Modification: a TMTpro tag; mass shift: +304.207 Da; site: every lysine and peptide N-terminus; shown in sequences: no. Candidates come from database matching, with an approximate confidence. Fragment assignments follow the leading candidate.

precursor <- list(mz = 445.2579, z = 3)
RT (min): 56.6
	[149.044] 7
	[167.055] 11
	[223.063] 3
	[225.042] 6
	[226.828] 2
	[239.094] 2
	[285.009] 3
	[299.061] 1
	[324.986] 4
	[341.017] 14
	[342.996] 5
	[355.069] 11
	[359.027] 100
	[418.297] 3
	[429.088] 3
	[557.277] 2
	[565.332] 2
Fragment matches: y6 (557.277), b1 (418.297), b2 (565.332)
ID: IM[Oxidation]VLGGGPNR - strong, 90%
Modified residues: oxidation on M2
Elemental formula: C51[13C]7H101N15[15N]2O16S
Calculated monoisotopic mass: 1332.7508 Da
Precursor error: +0.8 ppm
Order taken from the database: V3-L4, G5-R10

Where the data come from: Cleaved with trypsin. Analysis was carried out on Orbitrap Fusion Lumos.